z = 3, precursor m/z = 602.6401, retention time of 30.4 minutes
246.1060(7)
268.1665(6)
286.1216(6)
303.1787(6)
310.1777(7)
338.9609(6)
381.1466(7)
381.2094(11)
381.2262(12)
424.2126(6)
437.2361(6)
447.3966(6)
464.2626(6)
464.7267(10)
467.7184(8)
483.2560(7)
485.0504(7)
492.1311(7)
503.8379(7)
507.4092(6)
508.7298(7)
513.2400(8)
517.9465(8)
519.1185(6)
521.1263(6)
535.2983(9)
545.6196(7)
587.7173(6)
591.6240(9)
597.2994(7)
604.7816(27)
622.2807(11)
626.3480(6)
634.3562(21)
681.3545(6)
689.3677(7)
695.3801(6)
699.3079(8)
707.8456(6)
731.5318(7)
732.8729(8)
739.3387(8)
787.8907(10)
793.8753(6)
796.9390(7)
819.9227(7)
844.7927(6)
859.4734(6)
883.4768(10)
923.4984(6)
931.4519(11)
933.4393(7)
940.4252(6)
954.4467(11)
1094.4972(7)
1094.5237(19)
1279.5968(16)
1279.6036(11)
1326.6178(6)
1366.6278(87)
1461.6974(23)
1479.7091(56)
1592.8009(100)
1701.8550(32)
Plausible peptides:
- NVLLSANYSYGKDAYK [0.99]
Mods: none | Molecular formula: C82H124N20O26 | Bonds covered: 10 of 15 | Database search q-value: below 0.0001 | Species: Caulobacter vibrioides | Neutral mass: 1804.898 Da
Interpreted peaks: 310.18: y2; 381.21: y3; 604.78: y10^2; 681.35: y6; 695.38: b7-NH3; 787.89: y14-H2O^2; 931.45: y8; 1094.52: y9; 1279.60: y11; 1366.63: y12; 1461.70: y13-H2O; 1479.71: y13; 1592.80: y14

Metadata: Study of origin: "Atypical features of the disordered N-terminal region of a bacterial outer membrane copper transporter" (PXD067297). The analysed material came from Caulobacter vibrioides NA1000. Recorded for this sample: strain: NA1000; medium: PYE. Digestion enzyme: trypsin. Acquisition instrument: timsTOF Pro.